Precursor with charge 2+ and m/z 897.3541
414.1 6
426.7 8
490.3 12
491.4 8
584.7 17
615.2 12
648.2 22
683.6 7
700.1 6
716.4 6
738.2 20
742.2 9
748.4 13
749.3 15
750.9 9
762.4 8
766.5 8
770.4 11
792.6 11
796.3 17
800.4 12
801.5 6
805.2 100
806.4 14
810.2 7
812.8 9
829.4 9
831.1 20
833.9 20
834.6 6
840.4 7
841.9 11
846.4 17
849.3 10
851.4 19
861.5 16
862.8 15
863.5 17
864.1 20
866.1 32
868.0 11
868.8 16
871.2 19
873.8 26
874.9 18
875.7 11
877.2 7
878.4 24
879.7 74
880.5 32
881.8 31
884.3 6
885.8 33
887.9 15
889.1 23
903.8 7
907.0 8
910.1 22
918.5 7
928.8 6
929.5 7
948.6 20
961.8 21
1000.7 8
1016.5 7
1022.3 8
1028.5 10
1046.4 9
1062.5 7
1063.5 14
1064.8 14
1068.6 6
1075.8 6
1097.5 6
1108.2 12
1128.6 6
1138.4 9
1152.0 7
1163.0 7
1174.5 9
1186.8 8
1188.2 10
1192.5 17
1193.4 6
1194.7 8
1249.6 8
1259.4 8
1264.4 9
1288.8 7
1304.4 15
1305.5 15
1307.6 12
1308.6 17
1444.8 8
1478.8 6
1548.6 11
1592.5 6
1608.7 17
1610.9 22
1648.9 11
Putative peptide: GQWDDEDAEEEEDVK - confident
Formula: C73H104N18O35 | Calculated monoisotopic mass: 1792.6911 Da | Bonds covered: 8 of 14 | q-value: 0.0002 | Observed mass: 1792.694 Da
Identified fragments: 805.2 (y13 2+), 948.6 (y8), 1192.5 (y10), 1608.7 (y13), 846.4 (b7), 1304.4 (b11), 1305.5 (b11 iso1), 1063.5 (y9), 748.4 (y6), 490.3 (y4), 1307.6 (y11), 1548.6 (b13), 1028.5 (b9-H2O), 1174.5 (y10-H2O), 1046.4 (b9), 829.4 (b7-NH3), 1193.4 (y10 iso1)

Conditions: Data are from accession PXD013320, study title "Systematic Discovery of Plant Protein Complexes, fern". Sampled organism(s): Ceratopteris richardii. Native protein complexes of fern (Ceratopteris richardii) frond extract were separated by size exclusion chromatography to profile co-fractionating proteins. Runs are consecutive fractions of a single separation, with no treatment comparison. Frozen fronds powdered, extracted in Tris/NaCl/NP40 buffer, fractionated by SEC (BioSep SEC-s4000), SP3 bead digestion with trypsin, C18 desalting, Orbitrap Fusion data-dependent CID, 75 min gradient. Sample details: run type: fraction series; material: frond extract; extract: native extract, size exclusion chromatography. Peptides were generated by digestion with trypsin. Which instrument? Orbitrap Fusion. MS2 resolution: low (0.5 m/z tolerance).